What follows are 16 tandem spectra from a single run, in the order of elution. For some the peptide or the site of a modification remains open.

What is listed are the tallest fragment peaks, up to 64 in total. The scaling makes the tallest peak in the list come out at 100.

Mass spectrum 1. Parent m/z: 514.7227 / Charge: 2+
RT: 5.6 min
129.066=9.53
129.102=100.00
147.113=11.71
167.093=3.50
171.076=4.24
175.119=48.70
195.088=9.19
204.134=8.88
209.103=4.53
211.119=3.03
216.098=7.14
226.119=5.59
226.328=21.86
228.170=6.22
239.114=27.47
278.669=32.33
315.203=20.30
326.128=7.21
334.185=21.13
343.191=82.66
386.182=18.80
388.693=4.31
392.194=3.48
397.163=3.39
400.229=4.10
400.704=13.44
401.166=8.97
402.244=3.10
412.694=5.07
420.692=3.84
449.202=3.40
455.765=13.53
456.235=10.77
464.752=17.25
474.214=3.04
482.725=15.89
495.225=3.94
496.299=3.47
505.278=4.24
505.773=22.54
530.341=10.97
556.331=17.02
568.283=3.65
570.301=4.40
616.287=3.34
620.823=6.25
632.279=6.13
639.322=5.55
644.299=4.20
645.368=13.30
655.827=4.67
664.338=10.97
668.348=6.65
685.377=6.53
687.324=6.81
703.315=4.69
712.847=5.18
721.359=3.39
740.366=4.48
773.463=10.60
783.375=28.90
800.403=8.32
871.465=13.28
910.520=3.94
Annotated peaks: [(129.102, "y1-H2O"), (147.113, "y1"), (204.134, "y2"), (239.114, "y5-H2O 2+"), (326.128, "b3"), (388.693, "y8-CH4SO 2+"), (397.163, "b4"), (420.692, "y8 2+"), (449.202, "y9 2+"), (482.725, "precursor-CH4SO 2+"), (495.225, "y5"), (568.283, "y6-CH4SO"), (632.279, "y6"), (639.322, "y7-CH4SO"), (703.315, "y7")]
Proposed sequence: MGHAHSGM(ox)GK [very likely, 90%]
Source protein: Synapsin-1 (Syn1, P09951) | Protein positions: 270-279 | Organism: Rattus norvegicus | Residues whose order the peaks leave open: S6-M8

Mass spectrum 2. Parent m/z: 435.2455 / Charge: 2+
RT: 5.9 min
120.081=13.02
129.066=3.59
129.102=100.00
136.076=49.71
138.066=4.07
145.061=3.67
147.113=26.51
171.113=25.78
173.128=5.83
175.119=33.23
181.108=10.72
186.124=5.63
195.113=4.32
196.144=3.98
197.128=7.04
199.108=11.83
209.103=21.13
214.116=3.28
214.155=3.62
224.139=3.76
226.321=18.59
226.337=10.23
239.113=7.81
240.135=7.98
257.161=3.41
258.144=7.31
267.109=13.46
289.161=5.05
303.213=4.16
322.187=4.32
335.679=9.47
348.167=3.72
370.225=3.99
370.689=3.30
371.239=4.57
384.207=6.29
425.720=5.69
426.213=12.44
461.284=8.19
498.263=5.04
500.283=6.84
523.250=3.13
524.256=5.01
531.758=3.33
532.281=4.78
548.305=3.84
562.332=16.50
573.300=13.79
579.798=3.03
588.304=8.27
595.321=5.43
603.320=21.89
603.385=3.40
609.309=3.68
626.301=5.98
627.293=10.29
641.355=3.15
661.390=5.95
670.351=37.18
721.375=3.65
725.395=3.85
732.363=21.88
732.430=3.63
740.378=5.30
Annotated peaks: [(129.102, "y1-H2O"), (147.113, "y1"), (181.108, "a2"), (209.103, "b2"), (257.161, "y2-H2O"), (258.144, "y2-NH3"), (289.161, "b6-H2O 2+"), (322.187, "b3"), (548.305, "y5"), (595.321, "b6"), (661.390, "y6"), (732.430, "y7")]
Proposed sequence: HALSSVQK [very likely, 90%]
Residues whose order the peaks leave open: S4-V6

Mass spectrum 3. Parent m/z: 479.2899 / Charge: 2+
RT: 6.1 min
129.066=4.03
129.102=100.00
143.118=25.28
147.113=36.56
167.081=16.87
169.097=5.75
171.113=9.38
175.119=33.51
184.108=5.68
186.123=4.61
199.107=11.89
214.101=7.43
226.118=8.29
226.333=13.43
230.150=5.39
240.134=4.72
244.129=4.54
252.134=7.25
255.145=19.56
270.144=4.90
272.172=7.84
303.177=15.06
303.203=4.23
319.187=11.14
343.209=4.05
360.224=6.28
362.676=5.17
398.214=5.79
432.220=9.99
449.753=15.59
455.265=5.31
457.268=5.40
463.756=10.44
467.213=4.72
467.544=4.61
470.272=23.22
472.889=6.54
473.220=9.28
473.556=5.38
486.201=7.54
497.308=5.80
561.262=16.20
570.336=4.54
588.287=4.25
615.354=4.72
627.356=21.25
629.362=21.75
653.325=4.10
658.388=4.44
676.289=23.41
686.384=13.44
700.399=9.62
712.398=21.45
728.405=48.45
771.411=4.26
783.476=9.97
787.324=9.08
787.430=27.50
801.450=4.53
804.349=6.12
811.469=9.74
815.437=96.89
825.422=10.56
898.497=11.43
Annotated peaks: [(129.102, "y1-H2O"), (147.113, "y1"), (303.203, "y3"), (497.308, "b6"), (712.398, "b9"), (783.476, "a10"), (811.469, "b10")]
Proposed sequence: AAVALAGTGVK [toss-up, 60%]
Probably mixed in: QMKDKQDEEQR [z=3] - y1 175.119, y2 303.177, y3 432.220, y4 561.262, y5 676.289, y6 804.349

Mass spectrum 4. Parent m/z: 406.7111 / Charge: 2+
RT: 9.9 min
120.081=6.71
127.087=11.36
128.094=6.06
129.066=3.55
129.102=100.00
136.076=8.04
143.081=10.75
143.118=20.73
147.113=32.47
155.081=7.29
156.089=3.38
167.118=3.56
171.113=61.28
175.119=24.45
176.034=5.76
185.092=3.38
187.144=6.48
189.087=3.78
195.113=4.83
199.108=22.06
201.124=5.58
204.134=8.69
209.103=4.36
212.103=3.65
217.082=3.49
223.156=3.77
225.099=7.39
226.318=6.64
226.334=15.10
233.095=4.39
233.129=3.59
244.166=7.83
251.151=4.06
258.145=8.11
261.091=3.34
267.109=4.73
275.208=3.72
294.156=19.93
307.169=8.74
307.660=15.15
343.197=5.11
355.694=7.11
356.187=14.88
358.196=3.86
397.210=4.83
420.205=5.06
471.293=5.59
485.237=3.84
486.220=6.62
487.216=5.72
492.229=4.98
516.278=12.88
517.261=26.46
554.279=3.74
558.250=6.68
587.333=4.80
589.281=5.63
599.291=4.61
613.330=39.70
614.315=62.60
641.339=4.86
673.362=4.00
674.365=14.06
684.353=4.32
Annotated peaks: [(129.102, "y1-H2O"), (147.113, "y1"), (199.108, "a2"), (258.145, "y2-NH3"), (471.293, "y4")]
Proposed sequence: EPDPVQK [toss-up, 50%]

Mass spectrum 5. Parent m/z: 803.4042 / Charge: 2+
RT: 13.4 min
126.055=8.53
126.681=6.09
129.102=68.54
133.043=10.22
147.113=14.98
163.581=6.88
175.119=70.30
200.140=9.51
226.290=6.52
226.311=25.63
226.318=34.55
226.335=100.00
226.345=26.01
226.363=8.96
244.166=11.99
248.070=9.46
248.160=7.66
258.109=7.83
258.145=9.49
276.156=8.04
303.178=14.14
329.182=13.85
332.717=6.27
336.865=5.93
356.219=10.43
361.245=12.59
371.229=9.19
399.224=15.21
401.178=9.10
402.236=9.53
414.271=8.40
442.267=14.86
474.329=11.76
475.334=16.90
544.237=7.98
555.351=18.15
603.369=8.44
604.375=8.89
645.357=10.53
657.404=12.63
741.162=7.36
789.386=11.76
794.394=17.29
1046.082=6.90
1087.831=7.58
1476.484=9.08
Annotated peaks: [(129.102, "y1-H2O"), (133.043, "immonium C(cam)"), (147.113, "y1"), (248.160, "y2"), (258.145, "b2"), (361.245, "y3"), (371.229, "b3"), (474.329, "y4"), (794.394, "precursor-H2O 2+")]
Proposed sequence: KELENM(ox)C(cam)NPIITK [very likely, 90%]
Source protein: Heat shock 70 kDa protein 1-like (Hspa1l, P55063) | Protein positions: 599-611 | Organism: Rattus norvegicus | Residues whose order the peaks leave open: K1-E2, E4-P9

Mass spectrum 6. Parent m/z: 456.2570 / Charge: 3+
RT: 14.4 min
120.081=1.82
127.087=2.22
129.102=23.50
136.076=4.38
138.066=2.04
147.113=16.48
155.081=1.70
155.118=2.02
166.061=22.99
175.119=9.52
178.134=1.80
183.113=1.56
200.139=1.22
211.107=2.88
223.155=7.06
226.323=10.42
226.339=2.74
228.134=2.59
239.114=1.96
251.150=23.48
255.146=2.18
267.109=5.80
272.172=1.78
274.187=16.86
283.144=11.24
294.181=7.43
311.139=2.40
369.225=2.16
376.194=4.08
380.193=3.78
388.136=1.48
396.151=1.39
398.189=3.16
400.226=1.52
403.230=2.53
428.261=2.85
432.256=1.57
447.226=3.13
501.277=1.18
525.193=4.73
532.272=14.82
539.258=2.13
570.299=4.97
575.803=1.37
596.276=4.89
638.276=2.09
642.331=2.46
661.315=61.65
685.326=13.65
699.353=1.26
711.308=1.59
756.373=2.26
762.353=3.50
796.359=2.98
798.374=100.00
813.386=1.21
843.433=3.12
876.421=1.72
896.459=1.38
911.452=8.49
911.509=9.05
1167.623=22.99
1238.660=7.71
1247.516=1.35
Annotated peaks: [(175.119, "y1"), (183.113, "b2-NH3"), (200.139, "b2"), (255.146, "y2-NH3"), (272.172, "y2"), (501.277, "y5"), (575.803, "y12-NH3 2+"), (843.433, "y9"), (1167.623, "y12"), (1238.660, "y13")]
Proposed sequence: KAPARPSSASAAPR [very likely, 90%]
Source protein: Microtubule-associated protein 1S (Map1s, P0C5W1) | Protein positions: 778-791 | Organism: Rattus norvegicus | Residues whose order the peaks leave open: P3-R5, P6-A9, S10-A12
Probably mixed in: IHEEEVR [z=2] - b2 251.150, y2 274.187, b3 380.193, y3 403.230, y4 532.272, b5 638.276, y5 661.315, y6 798.374

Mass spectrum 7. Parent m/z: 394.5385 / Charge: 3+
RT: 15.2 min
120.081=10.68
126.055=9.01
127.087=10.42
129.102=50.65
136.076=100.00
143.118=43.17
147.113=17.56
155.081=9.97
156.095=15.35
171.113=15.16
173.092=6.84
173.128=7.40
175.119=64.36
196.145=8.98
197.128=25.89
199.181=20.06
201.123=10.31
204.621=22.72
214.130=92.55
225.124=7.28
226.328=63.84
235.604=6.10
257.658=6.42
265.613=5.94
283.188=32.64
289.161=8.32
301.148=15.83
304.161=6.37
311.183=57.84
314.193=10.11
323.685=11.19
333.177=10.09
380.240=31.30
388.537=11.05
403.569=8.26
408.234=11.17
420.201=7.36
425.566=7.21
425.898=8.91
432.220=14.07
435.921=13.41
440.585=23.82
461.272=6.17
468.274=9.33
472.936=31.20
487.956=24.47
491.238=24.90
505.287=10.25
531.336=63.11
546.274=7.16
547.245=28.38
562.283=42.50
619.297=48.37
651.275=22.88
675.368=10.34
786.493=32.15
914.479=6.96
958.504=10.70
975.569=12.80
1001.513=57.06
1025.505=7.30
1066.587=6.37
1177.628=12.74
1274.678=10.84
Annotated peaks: [(136.076, "immonium Y"), (175.119, "y1"), (257.658, "y4-NH3 2+"), (314.193, "y2-NH3"), (323.685, "y5 2+"), (388.537, "precursor-H2O 3+"), (531.336, "y4"), (651.275, "b5"), (914.479, "y7-NH3"), (1001.513, "y8-NH3")]
Proposed sequence: YSREDSIRR [very likely, 90%]
Source protein: Pleckstrin and Sec7 domain containing 3 (Psd3, D4A404) | Protein positions: 23-31 | Organism: Rattus norvegicus | Residues whose order the peaks leave open: Y1-E4, S6-R8

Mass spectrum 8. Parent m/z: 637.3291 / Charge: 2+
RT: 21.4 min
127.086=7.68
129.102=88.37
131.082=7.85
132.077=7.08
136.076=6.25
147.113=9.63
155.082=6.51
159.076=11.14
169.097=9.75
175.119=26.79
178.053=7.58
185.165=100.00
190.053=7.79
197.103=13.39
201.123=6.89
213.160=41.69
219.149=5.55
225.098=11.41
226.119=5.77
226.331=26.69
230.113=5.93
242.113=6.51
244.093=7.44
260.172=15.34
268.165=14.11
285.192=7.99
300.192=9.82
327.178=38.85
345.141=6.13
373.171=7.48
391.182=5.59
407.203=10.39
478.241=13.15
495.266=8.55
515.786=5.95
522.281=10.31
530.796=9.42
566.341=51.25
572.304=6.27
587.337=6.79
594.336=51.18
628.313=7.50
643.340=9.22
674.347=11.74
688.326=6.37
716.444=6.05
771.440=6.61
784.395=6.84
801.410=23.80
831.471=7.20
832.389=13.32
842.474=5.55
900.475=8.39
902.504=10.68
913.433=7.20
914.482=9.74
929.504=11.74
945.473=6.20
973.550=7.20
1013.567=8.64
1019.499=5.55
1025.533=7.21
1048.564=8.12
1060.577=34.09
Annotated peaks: [(175.119, "y1"), (244.093, "b3"), (515.786, "y9 2+"), (674.347, "y6"), (784.395, "b8"), (913.433, "b9")]
Proposed sequence: GGEVTRPSEVSR [very likely, 90%]
Source protein: Sorting nexin-15 (Snx15, Q4V896) | Protein positions: 126-137 | Organism: Rattus norvegicus | Residues whose order the peaks leave open: G1-E3, V4-R6, P7-S8, V10-S11

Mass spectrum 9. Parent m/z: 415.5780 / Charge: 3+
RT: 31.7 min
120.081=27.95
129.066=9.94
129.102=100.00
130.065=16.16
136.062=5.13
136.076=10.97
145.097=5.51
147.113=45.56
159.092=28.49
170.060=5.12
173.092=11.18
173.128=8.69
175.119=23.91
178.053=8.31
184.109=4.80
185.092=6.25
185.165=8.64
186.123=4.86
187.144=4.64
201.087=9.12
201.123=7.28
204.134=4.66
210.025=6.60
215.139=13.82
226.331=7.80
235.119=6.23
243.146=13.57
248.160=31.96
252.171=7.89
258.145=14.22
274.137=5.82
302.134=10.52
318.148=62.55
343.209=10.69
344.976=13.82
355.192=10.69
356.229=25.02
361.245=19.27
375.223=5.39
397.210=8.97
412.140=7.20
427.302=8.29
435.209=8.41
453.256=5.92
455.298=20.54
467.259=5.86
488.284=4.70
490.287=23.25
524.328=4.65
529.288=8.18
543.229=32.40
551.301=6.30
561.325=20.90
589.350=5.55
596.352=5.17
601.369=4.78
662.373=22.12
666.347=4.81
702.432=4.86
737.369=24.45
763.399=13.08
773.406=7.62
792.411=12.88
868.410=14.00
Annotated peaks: [(129.102, "y1-H2O"), (147.113, "y1"), (243.146, "b2"), (248.160, "y2"), (302.134, "int TAE"), (356.229, "b3"), (361.245, "y3"), (427.302, "a4"), (455.298, "b4"), (490.287, "y4"), (561.325, "y5"), (662.373, "y6"), (773.406, "y7-NH3")]
Proposed sequence: NKLVQTAELTK [near certain, 99%]
Source protein: Glia maturation factor beta (Gmfb, Q63228) | Protein positions: 109-119 | Organism: Rattus norvegicus | Residues whose order the peaks leave open: N1-K2

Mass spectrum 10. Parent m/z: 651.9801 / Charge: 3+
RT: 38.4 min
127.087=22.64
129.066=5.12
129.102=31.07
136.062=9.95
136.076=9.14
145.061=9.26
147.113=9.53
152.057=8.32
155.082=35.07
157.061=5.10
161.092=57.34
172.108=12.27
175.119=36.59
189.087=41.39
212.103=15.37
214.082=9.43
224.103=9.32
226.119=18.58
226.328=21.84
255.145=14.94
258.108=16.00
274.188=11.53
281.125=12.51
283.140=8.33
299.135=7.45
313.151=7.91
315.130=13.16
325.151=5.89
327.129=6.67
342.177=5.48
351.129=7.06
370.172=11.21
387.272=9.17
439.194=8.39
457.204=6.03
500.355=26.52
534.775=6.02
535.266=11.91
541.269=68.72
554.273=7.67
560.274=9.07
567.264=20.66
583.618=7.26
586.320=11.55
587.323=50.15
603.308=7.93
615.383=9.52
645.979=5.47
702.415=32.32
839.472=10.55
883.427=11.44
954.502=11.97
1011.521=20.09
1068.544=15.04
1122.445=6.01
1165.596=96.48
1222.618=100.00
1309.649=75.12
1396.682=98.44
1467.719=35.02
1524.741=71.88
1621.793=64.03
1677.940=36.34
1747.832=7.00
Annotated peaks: [(127.087, "int GP-CO"), (129.066, "int GA"), (145.061, "int SG"), (155.082, "int GP"), (161.092, "a2"), (175.119, "y1"), (189.087, "b2"), (212.103, "int GPG"), (226.119, "int PGA"), (258.108, "b3-H2O"), (274.188, "y2"), (283.140, "int GPGA"), (299.135, "int SGPG"), (313.151, "int PGAS"), (315.130, "b4-H2O"), (327.129, "int PGGD"), (387.272, "y3"), (457.204, "int PGASSG"), (500.355, "y4"), (534.775, "y10 2+"), (560.274, "y18 3+"), (615.383, "y5"), (645.979, "precursor-H2O 3+"), (702.415, "y6"), (839.472, "y7"), (883.427, "y19 2+"), (954.502, "y8"), (1011.521, "y9"), (1068.544, "y10"), (1165.596, "y11"), (1222.618, "y12"), (1309.649, "y13"), (1396.682, "y14"), (1467.719, "y15"), (1524.741, "y16"), (1621.793, "y17"), (1747.832, "y19-H2O")]
Proposed sequence: TSSGPGASSGPGGDHSDLIVR [near certain, 99%]
Source protein: Elongation factor 1-delta (Eef1d, A0A8I6GJH3) | Protein positions: 457-477 | Organism: Rattus norvegicus | Residues whose order the peaks leave open: T1-S2

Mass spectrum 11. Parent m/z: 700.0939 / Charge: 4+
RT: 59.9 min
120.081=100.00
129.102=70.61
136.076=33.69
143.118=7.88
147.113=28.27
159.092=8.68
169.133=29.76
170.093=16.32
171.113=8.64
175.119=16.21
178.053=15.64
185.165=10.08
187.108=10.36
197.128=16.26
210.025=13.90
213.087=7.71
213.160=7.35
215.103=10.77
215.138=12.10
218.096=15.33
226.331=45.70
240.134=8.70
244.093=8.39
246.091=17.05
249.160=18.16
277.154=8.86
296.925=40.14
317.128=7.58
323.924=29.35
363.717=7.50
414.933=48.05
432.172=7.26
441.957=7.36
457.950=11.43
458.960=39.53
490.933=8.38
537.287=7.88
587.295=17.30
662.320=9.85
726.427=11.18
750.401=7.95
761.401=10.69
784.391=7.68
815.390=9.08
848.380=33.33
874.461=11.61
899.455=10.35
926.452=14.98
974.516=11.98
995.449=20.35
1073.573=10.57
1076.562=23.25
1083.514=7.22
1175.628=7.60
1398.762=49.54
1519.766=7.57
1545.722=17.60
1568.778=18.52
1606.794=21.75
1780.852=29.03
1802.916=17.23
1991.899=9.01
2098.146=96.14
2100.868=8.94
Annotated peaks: [(120.081, "immonium F"), (129.102, "y1-H2O"), (147.113, "y1"), (432.172, "int STQD"), (662.320, "b6"), (848.380, "b8"), (874.461, "y8"), (995.449, "b9"), (1076.562, "y10"), (1175.628, "y11"), (1519.766, "y14"), (1606.794, "y15"), (1802.916, "y17")]
Proposed sequence: TSVKDMADFPVSTQDVTTGDDKQALK [very likely, 90%]
Source protein: Similar to RalBP1 associated Eps domain containing protein 2 (RalBP1-interacting protein 2) (Predicted) (Reps2, A6K2P2) | Protein positions: 393-418 | Organism: Rattus norvegicus | Residues whose order the peaks leave open: T1-M6, A7-D8, P10-V11, T13-D15, G19-L25

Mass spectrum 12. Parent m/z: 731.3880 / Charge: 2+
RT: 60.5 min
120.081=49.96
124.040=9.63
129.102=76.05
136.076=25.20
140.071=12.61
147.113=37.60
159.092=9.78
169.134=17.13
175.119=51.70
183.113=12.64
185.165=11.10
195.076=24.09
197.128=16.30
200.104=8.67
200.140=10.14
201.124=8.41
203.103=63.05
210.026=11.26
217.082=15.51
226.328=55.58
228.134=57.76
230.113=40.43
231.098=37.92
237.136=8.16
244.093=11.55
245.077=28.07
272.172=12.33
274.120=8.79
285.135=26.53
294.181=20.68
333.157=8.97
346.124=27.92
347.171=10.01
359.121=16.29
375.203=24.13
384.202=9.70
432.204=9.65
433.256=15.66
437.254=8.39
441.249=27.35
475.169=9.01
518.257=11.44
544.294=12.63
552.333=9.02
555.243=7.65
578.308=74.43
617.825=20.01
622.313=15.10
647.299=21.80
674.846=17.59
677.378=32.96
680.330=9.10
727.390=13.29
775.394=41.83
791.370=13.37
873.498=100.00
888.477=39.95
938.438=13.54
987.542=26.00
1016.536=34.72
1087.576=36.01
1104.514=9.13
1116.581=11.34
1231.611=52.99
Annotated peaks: [(120.081, "immonium F"), (175.119, "y1"), (200.140, "a2"), (228.134, "b2"), (333.157, "int NFA"), (347.171, "int FAQ"), (375.203, "b3"), (518.257, "y4"), (544.294, "y9 2+"), (578.308, "b10-NH3 2+"), (617.825, "y10 2+"), (647.299, "y5"), (674.846, "y11 2+"), (775.394, "y6"), (888.477, "y7"), (1016.536, "y8"), (1087.576, "y9")]
Proposed sequence: LNFAQLKEEVDR [near certain, 99%]
Residues whose order the peaks leave open: E9-D11

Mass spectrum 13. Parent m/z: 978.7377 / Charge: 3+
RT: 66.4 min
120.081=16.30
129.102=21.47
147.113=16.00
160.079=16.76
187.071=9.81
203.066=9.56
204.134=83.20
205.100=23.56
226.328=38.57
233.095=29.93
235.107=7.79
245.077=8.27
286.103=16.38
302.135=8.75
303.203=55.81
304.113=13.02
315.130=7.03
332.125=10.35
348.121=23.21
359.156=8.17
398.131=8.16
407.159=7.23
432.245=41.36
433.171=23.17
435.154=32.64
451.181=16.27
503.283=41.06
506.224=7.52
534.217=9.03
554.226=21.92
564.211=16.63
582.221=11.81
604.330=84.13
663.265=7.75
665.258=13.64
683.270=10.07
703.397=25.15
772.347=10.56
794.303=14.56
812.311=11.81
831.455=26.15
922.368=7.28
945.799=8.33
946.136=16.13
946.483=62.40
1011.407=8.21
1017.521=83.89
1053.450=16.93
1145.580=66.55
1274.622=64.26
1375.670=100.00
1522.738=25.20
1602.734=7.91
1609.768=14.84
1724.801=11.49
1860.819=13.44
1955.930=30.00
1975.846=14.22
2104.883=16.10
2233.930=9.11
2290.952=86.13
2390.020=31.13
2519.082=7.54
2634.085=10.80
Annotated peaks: [(398.131, "b5-H2O"), (812.311, "b9-H2O"), (1602.734, "y15"), (1860.819, "y17"), (1975.846, "y18"), (2104.883, "y19"), (2233.930, "y20"), (2290.952, "y21"), (2390.020, "y22"), (2519.082, "y23"), (2634.085, "y24")]
Proposed sequence: GGGEDEVGEEDEEAAEAEAEAEEAERAR [very likely, 90%]
Source protein: Neurosecretory protein VGF (Vgf, P20156) | Protein positions: 375-402 | Organism: Rattus norvegicus | Residues whose order the peaks leave open: G1-E4, A14-R28
Probably mixed in: MTDSFTEQADQVTAEVGK [z=2] - y1 147.113, y2 204.134, b2 233.095, y3 303.203, b3 348.121, y4 432.245, b4 435.154, y5 503.283, b5 582.221, y6 604.330, b6 683.270, y7 703.397, y8 831.455, y9 946.483, b9 1011.407, y10 1017.521, y11 1145.580, y12 1274.622, y13 1375.670, y14 1522.738, y15 1609.768, y16 1724.801

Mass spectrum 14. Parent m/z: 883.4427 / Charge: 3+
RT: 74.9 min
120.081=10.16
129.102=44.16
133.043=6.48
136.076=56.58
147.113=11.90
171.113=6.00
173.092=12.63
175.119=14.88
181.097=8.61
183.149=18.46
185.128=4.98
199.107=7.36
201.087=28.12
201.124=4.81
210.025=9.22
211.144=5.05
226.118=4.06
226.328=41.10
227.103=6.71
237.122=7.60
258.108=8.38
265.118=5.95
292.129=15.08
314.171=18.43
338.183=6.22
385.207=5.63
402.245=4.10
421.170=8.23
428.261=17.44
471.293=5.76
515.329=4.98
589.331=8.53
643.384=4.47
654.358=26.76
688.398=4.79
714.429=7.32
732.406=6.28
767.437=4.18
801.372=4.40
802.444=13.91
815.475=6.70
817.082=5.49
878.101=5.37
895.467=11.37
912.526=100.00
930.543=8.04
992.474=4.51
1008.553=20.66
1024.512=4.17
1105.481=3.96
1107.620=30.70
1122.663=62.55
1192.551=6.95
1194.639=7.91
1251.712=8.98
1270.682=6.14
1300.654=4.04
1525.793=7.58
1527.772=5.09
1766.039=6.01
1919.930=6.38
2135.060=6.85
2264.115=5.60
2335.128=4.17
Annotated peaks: [(129.102, "y1-H2O"), (133.043, "immonium C(cam)"), (147.113, "y1"), (173.092, "a2"), (201.087, "b2"), (314.171, "b3"), (385.207, "b4"), (589.331, "y5"), (688.398, "y6"), (802.444, "y7"), (912.526, "y8-H2O"), (930.543, "y8"), (1024.512, "y17 2+"), (1105.481, "b10"), (1919.930, "y16"), (2135.060, "y18"), (2264.115, "y19"), (2335.128, "y20")]
Proposed sequence: AELAESKC(cam)SELEEELKNVTNNLK [near certain, 99%]
Residues whose order the peaks leave open: A1-E2, C8-E10, L11-L15, T19-L22
Probably mixed in: KLAQQYYLVYQEPIPTAQLVQR [z=3] - y1 175.119, y3 402.245, y4 515.329, y5 643.384, y6 714.429, b6 732.406, y7 815.475, b7 895.467, b8 1008.553, b9 1107.620, y10 1122.663, y11 1251.712, b10 1270.682

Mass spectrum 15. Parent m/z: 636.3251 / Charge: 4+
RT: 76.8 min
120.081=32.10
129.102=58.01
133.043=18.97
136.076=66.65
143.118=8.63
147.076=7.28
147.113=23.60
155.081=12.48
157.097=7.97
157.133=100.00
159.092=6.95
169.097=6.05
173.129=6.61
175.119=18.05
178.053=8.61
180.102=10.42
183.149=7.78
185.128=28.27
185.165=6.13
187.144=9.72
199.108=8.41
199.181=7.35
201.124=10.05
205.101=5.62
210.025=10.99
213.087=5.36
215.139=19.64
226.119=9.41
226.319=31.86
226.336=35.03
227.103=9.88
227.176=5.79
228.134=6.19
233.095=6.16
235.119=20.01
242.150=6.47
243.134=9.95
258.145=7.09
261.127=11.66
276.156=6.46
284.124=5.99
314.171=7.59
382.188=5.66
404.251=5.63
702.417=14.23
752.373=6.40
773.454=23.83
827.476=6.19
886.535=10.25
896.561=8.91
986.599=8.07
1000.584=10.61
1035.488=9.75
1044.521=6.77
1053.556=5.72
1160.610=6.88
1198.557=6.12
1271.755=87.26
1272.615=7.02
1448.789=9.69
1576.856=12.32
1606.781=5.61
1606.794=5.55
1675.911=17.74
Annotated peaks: [(120.081, "immonium F"), (129.102, "y1-H2O"), (133.043, "immonium C(cam)"), (136.076, "immonium Y"), (147.113, "y1"), (157.133, "a2"), (185.128, "b2"), (258.145, "y2-H2O"), (276.156, "y2"), (284.124, "int PDA"), (314.171, "b3"), (382.188, "int PHF"), (404.251, "y3"), (702.417, "y6"), (773.454, "y7"), (886.535, "y8"), (1000.584, "y9"), (1160.610, "y10"), (1606.794, "y14")]
Proposed sequence: AIELQPHFPDAYC(cam)NLANALKEK [near certain, 99%]
Source protein: UDP-N-acetylglucosamine--peptide N-acetylglucosaminyltransferase 110 kDa subunit (Ogt, P56558) | Protein positions: 275-296 | Organism: Rattus norvegicus | Residues whose order the peaks leave open: A1-I2, L4-F8, P9-Y12, N17-L19

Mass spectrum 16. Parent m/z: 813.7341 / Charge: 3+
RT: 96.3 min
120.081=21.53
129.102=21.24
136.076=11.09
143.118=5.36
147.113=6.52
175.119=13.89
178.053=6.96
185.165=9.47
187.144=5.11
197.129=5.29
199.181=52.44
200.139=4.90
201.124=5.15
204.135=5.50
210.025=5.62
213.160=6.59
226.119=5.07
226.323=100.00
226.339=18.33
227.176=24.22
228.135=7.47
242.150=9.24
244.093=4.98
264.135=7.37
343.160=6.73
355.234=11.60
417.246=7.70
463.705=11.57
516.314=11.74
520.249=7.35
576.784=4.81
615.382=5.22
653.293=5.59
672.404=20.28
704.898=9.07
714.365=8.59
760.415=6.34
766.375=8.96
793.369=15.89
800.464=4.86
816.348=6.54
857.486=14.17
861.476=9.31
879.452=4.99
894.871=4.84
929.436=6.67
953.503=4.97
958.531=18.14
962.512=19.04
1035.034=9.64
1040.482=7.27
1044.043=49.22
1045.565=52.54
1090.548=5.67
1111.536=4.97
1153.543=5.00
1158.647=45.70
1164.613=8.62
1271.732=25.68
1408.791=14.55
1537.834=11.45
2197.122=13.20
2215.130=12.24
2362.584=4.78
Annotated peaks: [(129.102, "y1-H2O"), (147.113, "y1"), (204.135, "y2"), (417.246, "y4"), (516.314, "y5"), (615.382, "y6"), (672.404, "y7")]
Proposed sequence: TEVSEANTEPEPEKPEGVVVNGK [very likely, 90%]
Source protein: Beta-adducin (Add2, Q05764) | Protein positions: 629-651 | Organism: Rattus norvegicus | Residues whose order the peaks leave open: T1-E16, V20-N21

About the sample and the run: Taxonomy: Rattus norvegicus. Visual cortex homogenized in 8 M urea, reduced, alkylated, trypsin digested, C18 cleanup; nanoLC on PepMap Neo C18 with Orbitrap Exploris 480, positive mode, DDA (90 min gradient) and DIA (60 min, variable 8 m/z windows). Cleavage enzyme: trypsin. Data were collected on Orbitrap Exploris 480.